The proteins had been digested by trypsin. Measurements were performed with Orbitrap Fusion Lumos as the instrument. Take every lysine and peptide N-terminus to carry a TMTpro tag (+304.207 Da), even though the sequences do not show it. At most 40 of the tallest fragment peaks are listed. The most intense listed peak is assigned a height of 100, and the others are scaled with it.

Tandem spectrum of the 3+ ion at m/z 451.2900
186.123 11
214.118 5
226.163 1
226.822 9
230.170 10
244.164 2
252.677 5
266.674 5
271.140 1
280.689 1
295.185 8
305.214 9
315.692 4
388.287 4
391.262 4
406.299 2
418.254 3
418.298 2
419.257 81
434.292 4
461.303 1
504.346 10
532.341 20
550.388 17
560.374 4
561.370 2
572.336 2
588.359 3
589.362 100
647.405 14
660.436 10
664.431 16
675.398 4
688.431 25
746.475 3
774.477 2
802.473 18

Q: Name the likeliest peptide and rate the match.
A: NIGVNVK
Chance of being right: 99%

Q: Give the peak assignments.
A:
  589.362 b3
  419.257 b1
  688.431 b4
  532.341 b2
  802.473 b5
  550.388 y2
  664.431 y3
  647.405 y3-17
  186.123 internal VN-28
  660.436 a4
  504.346 a2
  305.214 tag ion
  214.118 internal VN
  391.262 a1
  434.292 y1-17
  746.475 y4-17
  774.477 a5
  561.370 a3
  572.336 b3-17
  271.140 internal GVN
  226.163 y1^2

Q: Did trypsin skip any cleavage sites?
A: Zero.

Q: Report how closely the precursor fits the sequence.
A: The m/z should be 451.2900 in theory, so the error is +0.1 ppm.